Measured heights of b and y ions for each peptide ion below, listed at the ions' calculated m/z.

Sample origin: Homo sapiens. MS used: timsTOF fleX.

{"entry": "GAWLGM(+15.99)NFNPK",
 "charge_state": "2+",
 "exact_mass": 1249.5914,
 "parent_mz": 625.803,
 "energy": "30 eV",
 "Mz": [1122.540, 1007.440, 936.461, 893.397, 823.377, 766.355, 619.320, 505.277, 485.251, 428.229, 358.208, 315.145],
 "rel_int": [400, 374, 557, 513, 1000, 687, 539, 304, 87, 826, 417, 183],
 "label": ["y_9", "b_9", "y_8", "b_8", "y_7", "y_6", "y_5", "y_4", "b_5", "b_4", "y_3", "b_3"]}

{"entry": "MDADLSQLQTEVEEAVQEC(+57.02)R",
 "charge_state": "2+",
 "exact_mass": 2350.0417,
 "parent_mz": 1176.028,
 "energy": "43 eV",
 "Mz": [1349.600, 1232.546, 891.399, 874.398, 762.356, 761.313, 691.319, 633.255, 592.251, 546.223, 464.192, 433.139],
 "rel_int": [464, 319, 130, 652, 449, 1000, 333, 551, 420, 594, 623, 753],
 "label": ["y_11", "b_11", "y_7", "b_8", "y_6", "b_7", "y_5", "b_6", "y_4", "b_5", "y_3", "b_4"]}

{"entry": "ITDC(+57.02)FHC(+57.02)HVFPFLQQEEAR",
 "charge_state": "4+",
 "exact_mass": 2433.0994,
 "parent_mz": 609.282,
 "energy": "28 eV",
 "Mz": [1317.550, 1170.482, 1117.564, 1071.413, 1052.978, 1020.511, 934.355, 901.911, 873.442, 837.881, 781.339, 774.324, 760.358, 707.805, 659.279, 632.820, 632.300, 585.745, 536.210, 504.241, 375.199, 246.156],
 "rel_int": [338, 459, 211, 150, 68, 158, 421, 850, 331, 451, 646, 744, 617, 571, 504, 414, 677, 1000, 556, 684, 459, 646],
 "label": ["b_10", "b_9", "y_9", "b_8", "y_16²⁺", "y_8", "b_7", "b_14²⁺", "y_7", "b_13²⁺", "b_12²⁺", "b_6", "y_6", "b_11²⁺", "b_10²⁺", "y_10²⁺", "y_5", "b_9²⁺", "b_8²⁺", "y_4", "y_3", "y_2"]}

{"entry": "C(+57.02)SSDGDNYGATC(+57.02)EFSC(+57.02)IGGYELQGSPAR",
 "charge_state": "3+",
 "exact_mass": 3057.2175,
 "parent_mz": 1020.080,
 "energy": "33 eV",
 "Mz": [1407.669, 1134.554, 1077.532, 956.305, 899.284, 857.448, 736.220, 728.405, 615.321, 567.781, 539.270, 487.262, 430.241, 343.209],
 "rel_int": [116, 95, 116, 368, 358, 232, 684, 579, 453, 916, 1000, 105, 516, 516],
 "label": ["y_13", "y_11", "y_10", "b_9", "b_8", "y_8", "b_7", "y_7", "y_6", "y_11²⁺", "y_10²⁺", "y_5", "y_4", "y_3"]}

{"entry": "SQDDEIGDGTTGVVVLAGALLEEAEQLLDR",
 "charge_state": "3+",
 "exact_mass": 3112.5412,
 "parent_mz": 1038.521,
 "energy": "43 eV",
 "Mz": [1527.801, 1473.670, 1456.764, 1399.743, 1374.602, 1328.706, 1275.534, 1270.184, 1215.622, 1213.642, 1176.465, 1102.537, 1018.396, 973.495, 917.348, 870.481, 860.327, 844.452, 773.415, 764.404, 745.300, 728.886, 688.278, 644.373, 608.314, 575.194, 516.314, 446.152, 403.230, 290.146],
 "rel_int": [86, 78, 345, 233, 86, 491, 328, 95, 241, 474, 181, 741, 396, 629, 95, 86, 284, 535, 78, 431, 483, 448, 1000, 586, 500, 655, 741, 405, 569, 491],
 "label": ["y_14", "b_15", "y_13", "y_12", "b_14", "y_11", "b_13", "y_25²⁺", "y_10", "y_24²⁺", "b_12", "y_9", "b_10", "y_8", "b_9", "y_16²⁺", "b_8", "y_7", "y_6", "y_14²⁺", "b_7", "y_13²⁺", "b_6", "y_5", "y_10²⁺", "b_5", "y_4", "b_4", "y_3", "y_2"]}

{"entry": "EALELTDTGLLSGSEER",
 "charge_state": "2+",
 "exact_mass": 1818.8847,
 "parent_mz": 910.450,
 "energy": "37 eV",
 "Mz": [1619.812, 1506.728, 1377.686, 1264.602, 1243.642, 1163.554, 1156.610, 1048.527, 1043.526, 947.479, 930.441, 890.458, 873.420, 777.374, 772.372, 664.290, 657.345, 577.258, 556.298, 520.236, 443.214],
 "rel_int": [412, 386, 269, 353, 403, 370, 353, 437, 202, 302, 462, 219, 386, 454, 563, 1000, 269, 496, 361, 235, 370],
 "label": ["y_15", "y_14", "y_13", "y_12", "b_12", "y_11", "b_11", "y_10", "b_10", "y_9", "b_9", "y_8", "b_8", "y_7", "b_7", "y_6", "b_6", "y_5", "b_5", "y_4", "b_4"]}

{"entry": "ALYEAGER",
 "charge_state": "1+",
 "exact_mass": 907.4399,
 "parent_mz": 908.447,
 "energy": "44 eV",
 "Mz": [837.410, 734.336, 724.326, 605.293, 477.234, 432.220],
 "rel_int": [693, 1000, 400, 547, 880, 507],
 "label": ["y_7", "b_7", "y_6", "b_6", "b_4", "y_4"]}

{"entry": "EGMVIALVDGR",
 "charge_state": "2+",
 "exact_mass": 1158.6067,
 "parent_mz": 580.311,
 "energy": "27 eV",
 "Mz": [1030.571, 973.550, 928.481, 842.509, 743.441, 714.385, 630.357, 601.301, 559.320, 530.264, 446.236, 417.180, 347.167, 318.112],
 "rel_int": [117, 76, 38, 508, 1000, 481, 330, 178, 447, 212, 337, 34, 99, 265],
 "label": ["y_10", "y_9", "b_9", "y_8", "y_7", "b_7", "y_6", "b_6", "y_5", "b_5", "y_4", "b_4", "y_3", "b_3"]}

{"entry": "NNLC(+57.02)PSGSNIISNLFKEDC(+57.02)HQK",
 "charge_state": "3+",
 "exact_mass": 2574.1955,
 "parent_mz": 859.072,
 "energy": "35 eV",
 "Mz": [1405.653, 1174.062, 1117.520, 1037.505, 988.978, 945.462, 944.425, 916.952, 816.414, 816.331, 687.288, 572.261, 502.208, 342.177],
 "rel_int": [413, 478, 837, 663, 620, 457, 359, 793, 1000, 696, 261, 435, 457, 228],
 "label": ["y_11", "y_20²⁺", "y_19²⁺", "y_18²⁺", "y_17²⁺", "y_16²⁺", "y_7", "y_15²⁺", "y_13²⁺", "y_6", "y_5", "y_4", "b_4", "b_3"]}

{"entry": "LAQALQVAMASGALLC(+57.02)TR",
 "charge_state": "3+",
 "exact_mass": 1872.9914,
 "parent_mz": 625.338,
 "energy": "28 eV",
 "Mz": [1079.534, 948.493, 845.442, 795.472, 625.367, 625.323, 540.270, 474.750],
 "rel_int": [310, 100, 420, 670, 1000, 640, 500, 460],
 "label": ["y_10", "y_9", "y_16²⁺", "b_8", "b_6", "y_12²⁺", "y_10²⁺", "y_9²⁺"]}

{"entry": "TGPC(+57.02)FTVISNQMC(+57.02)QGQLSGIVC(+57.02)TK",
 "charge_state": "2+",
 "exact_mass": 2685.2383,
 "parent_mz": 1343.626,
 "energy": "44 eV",
 "Mz": [1350.650, 1062.561, 963.460, 876.428, 763.344, 677.365, 507.260],
 "rel_int": [796, 389, 889, 889, 778, 852, 1000],
 "label": ["y_12", "y_10", "b_9", "b_8", "b_7", "y_6", "y_4"]}

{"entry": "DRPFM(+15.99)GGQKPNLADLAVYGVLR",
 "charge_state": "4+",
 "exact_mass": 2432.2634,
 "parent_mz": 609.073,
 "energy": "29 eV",
 "Mz": [1033.488, 1005.573, 913.965, 864.430, 828.912, 777.462, 772.370, 720.313, 714.856, 706.425, 679.338, 663.292, 607.356, 517.248, 503.290, 444.293, 332.150],
 "rel_int": [106, 518, 447, 812, 741, 106, 988, 565, 729, 553, 917, 741, 600, 600, 1000, 224, 882],
 "label": ["b_9", "y_9", "b_17²⁺", "b_16²⁺", "b_15²⁺", "y_7", "b_14²⁺", "b_6", "b_13²⁺", "y_6", "b_12²⁺", "b_5", "y_5", "b_9²⁺", "y_9²⁺", "y_4", "b_5²⁺"]}

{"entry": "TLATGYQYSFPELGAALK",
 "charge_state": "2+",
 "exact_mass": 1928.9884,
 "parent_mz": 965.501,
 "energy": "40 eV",
 "Mz": [1543.779, 1323.694, 1195.636, 1032.572, 985.463, 945.540, 898.431, 798.472, 735.367, 701.419, 607.309, 572.377, 459.293, 444.245, 387.224],
 "rel_int": [227, 295, 602, 1000, 727, 102, 602, 670, 489, 125, 500, 898, 102, 318, 523],
 "label": ["y_14", "y_12", "y_11", "y_10", "b_9", "y_9", "b_8", "y_8", "b_7", "y_7", "b_6", "y_6", "y_5", "b_5", "b_4"]}

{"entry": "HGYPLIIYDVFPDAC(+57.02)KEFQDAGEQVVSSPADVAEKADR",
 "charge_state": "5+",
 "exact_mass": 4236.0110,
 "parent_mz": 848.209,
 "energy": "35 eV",
 "Mz": [1174.554, 1171.615, 1072.546, 794.456, 786.405, 722.376, 689.358, 681.372, 672.841, 659.845, 623.307, 618.321, 586.311, 579.791, 568.288, 536.275, 479.263],
 "rel_int": [292, 348, 629, 438, 686, 674, 449, 540, 820, 1000, 551, 730, 584, 888, 427, 449, 708],
 "label": ["y_22²⁺", "b_10", "b_9", "b_7", "y_15²⁺", "y_14²⁺", "y_6", "b_6", "y_13²⁺", "b_11²⁺", "y_12²⁺", "y_5", "b_10²⁺", "y_11²⁺", "b_5", "y_10²⁺", "b_8²⁺"]}